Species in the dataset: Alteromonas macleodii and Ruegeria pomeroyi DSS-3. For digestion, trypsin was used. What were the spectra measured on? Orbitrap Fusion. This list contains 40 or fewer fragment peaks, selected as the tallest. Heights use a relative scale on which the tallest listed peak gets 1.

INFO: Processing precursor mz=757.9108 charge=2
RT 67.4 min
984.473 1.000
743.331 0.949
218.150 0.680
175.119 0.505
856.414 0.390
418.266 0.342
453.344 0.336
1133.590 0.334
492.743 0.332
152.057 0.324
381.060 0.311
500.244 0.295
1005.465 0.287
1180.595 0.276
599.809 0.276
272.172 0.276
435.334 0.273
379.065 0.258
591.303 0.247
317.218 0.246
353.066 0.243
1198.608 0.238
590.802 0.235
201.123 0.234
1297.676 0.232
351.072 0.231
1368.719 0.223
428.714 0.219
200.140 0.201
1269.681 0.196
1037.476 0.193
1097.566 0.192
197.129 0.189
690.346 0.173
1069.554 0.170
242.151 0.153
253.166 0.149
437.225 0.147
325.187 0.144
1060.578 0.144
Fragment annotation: 218.150 [y2]; 317.218 [y3]; 418.266 [y4]; 500.244 [b4]; 743.331 [b7]; 856.414 [b8]; 428.714 [b8++]; 984.473 [b9]; 492.743 [b9++]; 1097.566 [b10]; 1198.608 [b11]; 599.809 [b11++]; 1297.676 [b12]; 1368.719 [b13]; 200.140 [y2-H2O]; 201.123 [y2-NH3]; 253.166 [b2-NH3]; 1180.595 [b11-H2O]; 590.802 [b11-H2O++]; 1269.681 [a12]; 242.151 [int(LQ)]; 591.303 [b11-H2O++ 13C]
Ranked matches:
* LRDDAGDLQITVAK [0.99]
Monoisotopic mass: 1513.8100 Da; Mass error: -2.0 ppm; Share of listed intensity explained: 62%; Bond coverage: 8 of 13; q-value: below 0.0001; Protein: Na(+)-translocating NADH-quinone reductase subunit C (nqrC, Q5LLI9); Precursor neutral mass: 1513.807 Da; Residues whose order the peaks leave open: L1-D4, A5-D7